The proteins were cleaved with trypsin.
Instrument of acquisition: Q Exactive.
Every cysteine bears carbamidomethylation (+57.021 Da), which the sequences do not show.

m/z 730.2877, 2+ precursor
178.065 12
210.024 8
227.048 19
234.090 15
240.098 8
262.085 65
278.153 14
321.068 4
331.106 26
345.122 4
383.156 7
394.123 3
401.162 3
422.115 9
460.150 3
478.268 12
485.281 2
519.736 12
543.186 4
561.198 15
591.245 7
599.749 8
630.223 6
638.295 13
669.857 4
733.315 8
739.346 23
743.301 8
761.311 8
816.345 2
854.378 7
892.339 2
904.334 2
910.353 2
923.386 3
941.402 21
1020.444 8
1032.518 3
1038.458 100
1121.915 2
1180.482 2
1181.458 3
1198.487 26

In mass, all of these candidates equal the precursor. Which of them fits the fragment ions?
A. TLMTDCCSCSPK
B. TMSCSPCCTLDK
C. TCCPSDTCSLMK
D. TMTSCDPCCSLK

Which one? C, TCCPSDTCSLMK.

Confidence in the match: 99%
Marked peaks: 234.090 = a2 | 262.085 = b2 | 278.153 = y2 | 321.068 = int(CC) | 345.122 = int(CPS) | 394.123 = a3 | 401.162 = int(PSDT) | 422.115 = b3 | 460.150 = int(CPSD) | 478.268 = y4 | 519.736 = y9^2 | 561.198 = int(PSDTC) | 599.749 = y10^2 | 638.295 = y5 | 739.346 = y6 | 854.378 = y7 | 923.386 = y8-H2O | 941.402 = y8 | 1020.444 = y9-H2O | 1038.458 = y9 | 1180.482 = y10-H2O | 1181.458 = y10-NH3 | 1198.487 = y10